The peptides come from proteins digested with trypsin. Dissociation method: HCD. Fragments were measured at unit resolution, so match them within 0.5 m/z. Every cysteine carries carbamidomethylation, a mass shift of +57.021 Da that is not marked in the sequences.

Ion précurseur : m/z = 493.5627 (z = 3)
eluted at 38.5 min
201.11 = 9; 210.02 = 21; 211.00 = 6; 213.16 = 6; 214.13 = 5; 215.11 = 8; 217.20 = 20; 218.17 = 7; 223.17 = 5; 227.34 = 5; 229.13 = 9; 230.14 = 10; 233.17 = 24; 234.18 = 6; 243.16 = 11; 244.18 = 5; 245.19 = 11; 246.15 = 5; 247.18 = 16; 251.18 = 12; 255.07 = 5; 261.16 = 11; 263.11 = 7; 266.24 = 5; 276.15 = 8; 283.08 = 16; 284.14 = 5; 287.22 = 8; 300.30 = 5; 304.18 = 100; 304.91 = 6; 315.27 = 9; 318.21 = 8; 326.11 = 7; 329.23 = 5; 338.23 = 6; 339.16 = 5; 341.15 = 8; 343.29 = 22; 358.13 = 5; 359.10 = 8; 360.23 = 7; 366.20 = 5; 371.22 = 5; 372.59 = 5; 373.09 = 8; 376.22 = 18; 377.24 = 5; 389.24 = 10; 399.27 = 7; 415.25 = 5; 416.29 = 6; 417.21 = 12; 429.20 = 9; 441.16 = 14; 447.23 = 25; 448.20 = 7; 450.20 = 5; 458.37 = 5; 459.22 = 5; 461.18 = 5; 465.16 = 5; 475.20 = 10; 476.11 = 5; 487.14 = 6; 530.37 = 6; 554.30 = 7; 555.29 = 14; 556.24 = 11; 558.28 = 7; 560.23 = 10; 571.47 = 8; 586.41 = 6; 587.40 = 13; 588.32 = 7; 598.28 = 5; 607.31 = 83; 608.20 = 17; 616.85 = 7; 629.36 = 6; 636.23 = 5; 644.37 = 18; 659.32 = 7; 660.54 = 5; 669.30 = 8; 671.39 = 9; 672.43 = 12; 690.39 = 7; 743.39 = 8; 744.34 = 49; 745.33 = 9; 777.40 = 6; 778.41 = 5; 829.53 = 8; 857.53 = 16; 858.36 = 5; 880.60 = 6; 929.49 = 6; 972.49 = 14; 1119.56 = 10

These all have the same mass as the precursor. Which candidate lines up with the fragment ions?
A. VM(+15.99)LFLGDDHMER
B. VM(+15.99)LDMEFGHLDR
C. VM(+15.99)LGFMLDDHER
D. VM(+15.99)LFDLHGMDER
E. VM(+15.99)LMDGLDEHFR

D, i.e. VM(+15.99)LFDLHGMDER. b and y ions with a match: 11 for A, 9 for B, 13 for C, 19 for D and 9 for E.

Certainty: very strong
Labelled peaks:
* 304.18 = y(2) +ER
* 607.31 = y(5) +GMD
* 744.34 = y(6) +H
* 857.53 = y(7) +L
* 429.20 = y(7)++
* 972.49 = y(8) +D
* 1119.56 = y(9) +F
* 560.23 = y(9)++
* 616.85 = y(10)++ +L
* 690.39 = y(11)++ +M(+15.99)
* 247.18 = b(2) +VM(+15.99)
* 929.49 = b(8)
* 229.13 = b(2)-H2O
* 608.20 = y(5) iso1
* 745.33 = y(6) iso1
* 858.36 = y(7) iso1